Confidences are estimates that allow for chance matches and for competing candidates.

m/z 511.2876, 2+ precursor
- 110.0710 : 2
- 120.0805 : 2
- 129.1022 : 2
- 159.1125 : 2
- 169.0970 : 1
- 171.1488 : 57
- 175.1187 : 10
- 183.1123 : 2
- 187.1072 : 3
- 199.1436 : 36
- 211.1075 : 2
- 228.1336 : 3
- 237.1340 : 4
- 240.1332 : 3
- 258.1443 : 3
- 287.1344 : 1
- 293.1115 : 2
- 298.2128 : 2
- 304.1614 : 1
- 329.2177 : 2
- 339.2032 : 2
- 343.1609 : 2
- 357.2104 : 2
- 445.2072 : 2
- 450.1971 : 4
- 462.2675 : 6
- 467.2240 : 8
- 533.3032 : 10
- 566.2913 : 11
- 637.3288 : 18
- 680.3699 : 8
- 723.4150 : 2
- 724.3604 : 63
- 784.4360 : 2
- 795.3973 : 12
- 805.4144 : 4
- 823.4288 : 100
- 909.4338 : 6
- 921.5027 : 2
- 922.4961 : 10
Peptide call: VVVSAVYER - 99%
PTMs: none
Chemical formula: C46H76N12O14
Calculated monoisotopic mass: 1020.5604 Da
Error: +0.2 ppm
Intensity explained: 83%
Residues the ladder does not order: none
Fragment matches:
823.43 → y7
724.36 → y6
171.15 → a2
199.14 → b2
637.33 → y5
566.29 → y4
175.12 → y1
922.50 → y8
467.22 → y3
450.20 → y3-NH3
805.41 → y7-H2O
240.13 → int(VSA-H2O)
258.14 → int(VSA)
187.11 → int(VS)
159.11 → int(VS-CO)
357.21 → int(VVSA)
298.21 → b3
293.11 → int(YE)
304.16 → y2
287.13 → y2-NH3
169.10 → int(VS-H2O)

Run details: Protein digestion was performed with trypsin. These spectra were measured on Orbitrap Fusion Lumos.